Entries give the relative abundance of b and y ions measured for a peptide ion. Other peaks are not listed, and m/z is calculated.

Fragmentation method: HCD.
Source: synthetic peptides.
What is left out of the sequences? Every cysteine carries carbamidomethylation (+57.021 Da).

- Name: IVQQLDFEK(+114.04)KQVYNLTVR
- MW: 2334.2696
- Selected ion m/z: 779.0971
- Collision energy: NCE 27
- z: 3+
mz	Abundance	ion
175.12	120	y1
213.16	380	b2
274.19	30	y2
341.22	200	b3
375.24	80	y3
469.28	120	b4
488.32	70	y4
560.83	90	y9^2
582.36	80	b5
602.36	190	y5
681.90	220	y10^2
736.40	70	b11^2
746.42	120	y11^2
765.43	599	y6
785.93	50	b12^2
819.95	410	y12^2
864.49	270	y7
867.46	40	b13^2
877.47	739	y13^2
934.01	839	y14^2
973.50	30	b8
992.55	410	y8
998.04	769	y15^2
1062.07	999	y16^2
1111.60	230	y17^2
1120.65	160	y9
1362.79	40	y10
1491.83	20	y11

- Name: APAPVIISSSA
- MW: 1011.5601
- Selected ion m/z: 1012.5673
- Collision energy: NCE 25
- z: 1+
mz	Abundance	ion
169.10	40	b2
264.12	20	y3
351.15	30	y4
436.26	340	b5
464.24	30	y5
549.34	789	b6
577.32	70	y6
662.42	999	b7
749.46	250	b8
773.44	639	y8
836.49	190	b9
844.48	80	y9
923.52	240	b10
941.53	80	y10

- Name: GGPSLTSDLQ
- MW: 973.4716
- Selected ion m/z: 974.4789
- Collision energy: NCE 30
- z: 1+
mz	Abundance	ion
147.08	770	y1
212.10	291	b3
260.16	874	y2
299.14	645	b4
412.22	978	b5
513.27	812	b6
563.27	437	y5
715.33	791	b8
828.41	479	b9
860.44	999	y8

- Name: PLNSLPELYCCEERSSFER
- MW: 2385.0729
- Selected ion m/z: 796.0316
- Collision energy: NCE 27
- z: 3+
mz	Abundance	ion
175.12	20	y1
211.14	90	b2
325.19	90	b3
412.22	80	b4
525.30	30	b5
761.81	30	y11^2
818.35	50	y12^2
882.87	30	y13^2
931.40	999	y14^2
987.94	80	y15^2
1031.45	140	y16^2
1088.48	380	y17^2
1145.02	90	y18^2

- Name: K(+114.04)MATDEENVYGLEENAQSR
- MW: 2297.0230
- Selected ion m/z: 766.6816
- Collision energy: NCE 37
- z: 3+
mz	Abundance	ion
175.12	180	y1
262.15	130	y2
374.19	100	b2
390.21	90	y3
445.22	150	b3
461.25	180	y4
546.27	60	b4
575.29	350	y5
661.30	100	b5
704.33	559	y6
790.34	200	b6
833.37	659	y7
919.38	300	b7
946.46	220	y8
1003.48	999	y9
1033.43	370	b8
1132.49	100	b9
1166.54	579	y10

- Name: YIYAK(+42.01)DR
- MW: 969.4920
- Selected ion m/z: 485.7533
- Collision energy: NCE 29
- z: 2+
mz	Abundance	ion
175.12	60	y1
277.15	120	b2
290.15	20	y2
347.68	50	y5^2
440.22	10	b3
460.25	70	y3
531.29	210	y4
694.35	999	y5
807.44	70	y6

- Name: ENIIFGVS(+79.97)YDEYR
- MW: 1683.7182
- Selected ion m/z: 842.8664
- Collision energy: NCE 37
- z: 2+
mz	Abundance	ion
175.12	220	y1
244.09	999	b2
338.18	280	y2
357.18	440	b3
467.22	260	y3
470.26	50	b4
582.25	60	y4
912.31	360	y6
1011.38	130	y7
1068.40	619	y8
1215.47	559	y9
1328.56	210	y10